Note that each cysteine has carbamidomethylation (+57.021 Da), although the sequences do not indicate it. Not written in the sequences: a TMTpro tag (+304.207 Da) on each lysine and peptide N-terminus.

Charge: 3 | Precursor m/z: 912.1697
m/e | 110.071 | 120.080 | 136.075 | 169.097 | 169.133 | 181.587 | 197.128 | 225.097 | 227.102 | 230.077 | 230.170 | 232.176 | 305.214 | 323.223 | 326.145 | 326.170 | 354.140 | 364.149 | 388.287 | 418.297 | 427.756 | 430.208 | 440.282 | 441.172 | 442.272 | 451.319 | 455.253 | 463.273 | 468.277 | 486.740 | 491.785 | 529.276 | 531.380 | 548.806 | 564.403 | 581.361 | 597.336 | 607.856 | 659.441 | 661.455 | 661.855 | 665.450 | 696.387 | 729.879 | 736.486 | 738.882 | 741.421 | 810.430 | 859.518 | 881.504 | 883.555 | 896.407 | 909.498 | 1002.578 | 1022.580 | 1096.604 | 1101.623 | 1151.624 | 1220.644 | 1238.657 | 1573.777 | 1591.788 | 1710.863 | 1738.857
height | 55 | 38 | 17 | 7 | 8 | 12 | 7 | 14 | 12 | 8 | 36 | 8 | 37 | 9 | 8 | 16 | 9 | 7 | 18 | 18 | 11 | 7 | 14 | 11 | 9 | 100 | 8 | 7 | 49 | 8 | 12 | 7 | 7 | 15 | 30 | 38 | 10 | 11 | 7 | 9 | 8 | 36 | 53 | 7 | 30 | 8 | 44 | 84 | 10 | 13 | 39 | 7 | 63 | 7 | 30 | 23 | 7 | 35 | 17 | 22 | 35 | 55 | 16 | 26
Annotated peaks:
m/z 451.32: y(1)
m/z 564.40: y(2)
m/z 665.45: y(3)
m/z 736.49: y(4)
m/z 883.56: y(5)
m/z 468.28: b(1)
m/z 581.36: b(2)
m/z 696.39: b(3)
m/z 810.43: b(4)
m/z 909.50: b(5)
m/z 1022.58: b(6)
m/z 1151.62: b(7)
m/z 1238.66: b(8)
m/z 738.88: b(10)++
m/z 1591.79: b(11)
m/z 1738.86: b(12)
m/z 1220.64: b(8)-H2O
m/z 729.88: b(10)-H2O++
m/z 1573.78: b(11)-H2O
m/z 440.28: a(1)
m/z 881.50: a(5)
m/z 1710.86: a(12)
m/z 225.10: SH internal
m/z 230.08: N[+0.9840]N internal
m/z 326.15: SHT internal
m/z 354.14: ESH internal
m/z 364.15: TDF internal
m/z 441.17: SHTD internal
m/z 110.07: H immonium
m/z 120.08: F immonium
m/z 136.08: Y immonium
m/z 305.21: whole tag
Rank 1: YLN[+0.9840]NVIESHTDFIFATIK, very strong, 98%
Mods: deamidation on N3
Molecular formula: C115[13C]14H198N24[15N]4O36
Precursor error: -0.1 ppm
From protein: Isoleucine--tRNA ligase, cytoplasmic (Iars1, Q8BU30)
Observed mass: 2733.487 Da
Stretches of unproven order: H9-T10

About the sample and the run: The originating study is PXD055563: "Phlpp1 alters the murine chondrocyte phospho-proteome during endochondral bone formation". Sample source (organism): Mus musculus. Recorded for this sample: material: chondrocytes; extract: total protein (unenriched); fraction: 11. Protease for the digest: trypsin. The spectra were recorded on Orbitrap Fusion Lumos.